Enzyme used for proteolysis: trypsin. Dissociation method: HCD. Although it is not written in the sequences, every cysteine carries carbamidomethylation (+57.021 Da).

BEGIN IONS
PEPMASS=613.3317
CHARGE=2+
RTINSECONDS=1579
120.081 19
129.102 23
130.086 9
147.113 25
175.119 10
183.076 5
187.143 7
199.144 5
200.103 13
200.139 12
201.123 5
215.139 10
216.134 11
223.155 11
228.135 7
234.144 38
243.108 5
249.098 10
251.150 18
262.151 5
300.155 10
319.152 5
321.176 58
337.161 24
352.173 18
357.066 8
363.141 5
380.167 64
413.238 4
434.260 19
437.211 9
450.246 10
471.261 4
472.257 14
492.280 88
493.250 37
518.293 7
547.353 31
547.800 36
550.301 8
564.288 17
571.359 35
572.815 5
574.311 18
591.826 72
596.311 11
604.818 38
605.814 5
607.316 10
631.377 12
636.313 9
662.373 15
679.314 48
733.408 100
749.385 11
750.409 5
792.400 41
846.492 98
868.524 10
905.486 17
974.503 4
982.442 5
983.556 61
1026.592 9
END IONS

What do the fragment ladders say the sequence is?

Neutral mass 1224.649 Da (precursor m/z 613.3317, 2+).

Take water plus a proton (19.018) as the start and read the y series from the C-terminus:
y1 147.113: +128.095 = K
y2 234.144: +87.031 = S
y3 321.176: +87.032 = S
y4 434.260: +113.084 = L/I
y6 662.373: +228.113 = a gap (could be D + L/I, or E + V, or M + P, in either order)
y7 733.408: +71.035 = A
y8 846.492: +113.084 = L/I
y9 983.556: +137.064 = H
The gap from the last y ion to the whole peptide (MH+) is 242.10, which corresponds to a gap (could be N + Q, in either order)

The b-ion series, read from the N-terminus, with a start of 1.007 (one proton):
b2 243.108: +242.101 = a gap (could be N + Q, in either order)
b3 380.167: +137.059 = H
b4 493.250: +113.083 = L/I
b5 564.288: +71.038 = A
b6 679.314: +115.026 = D
b7 792.400: +113.086 = L/I
b8 905.486: +113.086 = L/I
From the final b ion to the whole peptide (MH+ minus water): 302.16 = a gap, left open

These steps get as far as [242.101]HLADLLSSK, leaving the gaps open. Each L may be isoleucine.

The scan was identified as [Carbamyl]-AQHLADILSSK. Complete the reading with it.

[Carbamyl]-AQ accounts for the 242.101 gap (calc. 242.102).
Total: 1224.646 Da calculated, 1224.649 Da from the precursor.

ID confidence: 99%
Fragment ions: y1-H2O = 129.102 | y1-NH3 = 130.086 | y1 = 147.113 | int LS = 201.123 | y2-H2O = 216.134 | int HL-CO = 223.155 | y2 = 234.144 | b2 = 243.108 | int HL = 251.150 | int LAD = 300.155 | y3 = 321.176 | a3 = 352.173 | b3-NH3 = 363.141 | b3 = 380.167 | int LADI = 413.238 | y4 = 434.260 | int HLAD = 437.211 | int QHLA = 450.246 | y9^2 = 492.280 | b4 = 493.250 | y10-NH3^2 = 547.800 | b5 = 564.288 | p-NH3^2 = 604.818 | y6 = 662.373 | b6 = 679.314 | y7 = 733.408 | b7 = 792.400 | y8 = 846.492 | b8 = 905.486 | b9-H2O = 974.503 | y9 = 983.556